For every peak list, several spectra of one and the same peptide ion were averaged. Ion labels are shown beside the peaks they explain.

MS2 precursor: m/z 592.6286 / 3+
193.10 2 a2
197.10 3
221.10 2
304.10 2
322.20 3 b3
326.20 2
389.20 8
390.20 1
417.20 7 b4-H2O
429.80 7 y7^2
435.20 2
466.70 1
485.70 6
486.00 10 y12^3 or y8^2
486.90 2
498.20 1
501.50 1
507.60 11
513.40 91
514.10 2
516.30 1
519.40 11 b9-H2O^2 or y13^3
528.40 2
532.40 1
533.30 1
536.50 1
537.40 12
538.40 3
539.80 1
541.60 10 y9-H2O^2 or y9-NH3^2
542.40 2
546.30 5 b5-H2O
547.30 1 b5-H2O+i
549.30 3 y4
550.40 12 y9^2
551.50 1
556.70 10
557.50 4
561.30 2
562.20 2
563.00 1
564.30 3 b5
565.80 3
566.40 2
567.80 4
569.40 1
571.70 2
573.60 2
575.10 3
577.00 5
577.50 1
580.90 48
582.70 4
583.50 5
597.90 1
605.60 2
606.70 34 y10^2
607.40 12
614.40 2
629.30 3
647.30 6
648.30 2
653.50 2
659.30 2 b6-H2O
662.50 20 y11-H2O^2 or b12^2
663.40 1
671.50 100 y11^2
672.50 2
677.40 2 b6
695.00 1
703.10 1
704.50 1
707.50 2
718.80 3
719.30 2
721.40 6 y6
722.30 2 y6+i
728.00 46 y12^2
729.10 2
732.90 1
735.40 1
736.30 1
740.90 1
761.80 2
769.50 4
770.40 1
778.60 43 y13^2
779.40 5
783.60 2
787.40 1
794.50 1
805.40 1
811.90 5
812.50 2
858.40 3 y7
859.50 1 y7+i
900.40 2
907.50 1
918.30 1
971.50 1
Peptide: GYTIEIQIHDGPYNR - high, 99%
Modified residues: none
Matched intensity: 50%
Taxon: Schizosaccharomyces pombe
Order not shown by the fragments: G1-Y2, Q7-I8, D10-G11, P12-R15

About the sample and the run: The analysed material came from Schizosaccharomyces pombe. The data were collected using CID fragmentation. Low-resolution MS/MS; allow 0.5 m/z on fragment masses.